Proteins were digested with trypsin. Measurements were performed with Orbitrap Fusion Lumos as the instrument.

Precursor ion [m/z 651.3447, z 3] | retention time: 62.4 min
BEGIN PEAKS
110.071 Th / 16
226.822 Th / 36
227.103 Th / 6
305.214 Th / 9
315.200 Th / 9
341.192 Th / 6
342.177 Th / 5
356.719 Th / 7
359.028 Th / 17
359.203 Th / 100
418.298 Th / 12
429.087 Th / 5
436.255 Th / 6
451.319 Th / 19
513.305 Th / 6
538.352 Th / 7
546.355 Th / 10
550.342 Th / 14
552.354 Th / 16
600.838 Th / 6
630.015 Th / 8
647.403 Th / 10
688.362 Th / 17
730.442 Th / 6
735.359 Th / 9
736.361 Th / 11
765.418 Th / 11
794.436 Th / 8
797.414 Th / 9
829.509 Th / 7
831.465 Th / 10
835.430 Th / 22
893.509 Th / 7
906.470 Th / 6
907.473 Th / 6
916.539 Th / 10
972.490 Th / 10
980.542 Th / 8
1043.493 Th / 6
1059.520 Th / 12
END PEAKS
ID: [TMTpro]-LQTM[Oxidation]VSHFTIDPSR, 99%
Modified residues: a TMTpro tag on the N-terminus and oxidation on M4 | Molecular formula: C79[13C]7H139N21[15N]2O26S | Mass error: -1.8 ppm | Explained intensity: 58% | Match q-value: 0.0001 | Neutral mass: 1951.012 Da | Stretches of unproven order: T9-D11, P12-R14
Annotation:
  359.20 y3
  835.43 y7
  688.36 y6
  110.07 Imm-H
  418.30 b1
  1059.52 y9
  972.49 y8
  647.40 b3
  916.54 b6-CH4SO
  546.36 b2
  797.41 b11^2
  305.21 whole tag
  980.54 b6
  794.44 b4
  630.02 prec-CH4SO^3
  829.51 b5-CH4SO
  893.51 b5
  341.19 y3-H2O
  730.44 b4-CH4SO
  342.18 y3-NH3